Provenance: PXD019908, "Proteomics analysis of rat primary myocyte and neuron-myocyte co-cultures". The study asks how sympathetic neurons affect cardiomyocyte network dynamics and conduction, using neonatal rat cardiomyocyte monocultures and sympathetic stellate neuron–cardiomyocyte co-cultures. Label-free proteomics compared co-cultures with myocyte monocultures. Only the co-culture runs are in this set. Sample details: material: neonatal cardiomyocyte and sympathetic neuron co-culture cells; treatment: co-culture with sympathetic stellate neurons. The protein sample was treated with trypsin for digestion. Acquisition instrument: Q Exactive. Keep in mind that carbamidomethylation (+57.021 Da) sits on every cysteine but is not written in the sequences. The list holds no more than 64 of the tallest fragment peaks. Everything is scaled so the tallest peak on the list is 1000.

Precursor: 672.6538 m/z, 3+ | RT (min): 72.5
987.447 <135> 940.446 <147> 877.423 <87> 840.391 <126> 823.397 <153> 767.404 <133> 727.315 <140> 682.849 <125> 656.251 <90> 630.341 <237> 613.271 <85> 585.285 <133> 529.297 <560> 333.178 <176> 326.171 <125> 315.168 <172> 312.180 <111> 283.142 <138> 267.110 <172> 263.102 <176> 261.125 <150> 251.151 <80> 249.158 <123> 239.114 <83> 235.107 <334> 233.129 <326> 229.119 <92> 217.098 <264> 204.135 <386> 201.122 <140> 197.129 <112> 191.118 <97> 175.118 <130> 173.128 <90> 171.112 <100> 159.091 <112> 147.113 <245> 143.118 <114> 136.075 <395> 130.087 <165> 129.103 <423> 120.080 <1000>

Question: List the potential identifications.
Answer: FDPYEHEALFHTPVEGK
Reliability: 99%
Close rivals: -

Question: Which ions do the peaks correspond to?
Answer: 147.11 = y1 | 204.14 = y2 | 333.18 = y3 | 529.30 = y5 | 630.34 = y6 | 767.40 = y7 | 682.85 = y12^2 | 877.42 = y15^2 | 585.29 = y15^3 | 263.10 = b2 | 129.10 = y1-H2O | 130.09 = y1-NH3 | 315.17 = y3-H2O | 235.11 = a2 | 197.13 = internal PV | 201.12 = internal VE-CO | 229.12 = internal VE | 233.13 = internal PY-CO | 239.11 = internal HT | 261.13 = internal PY | 267.11 = internal EH | 326.17 = internal PVE | 120.08 = imm. F | 136.08 = imm. Y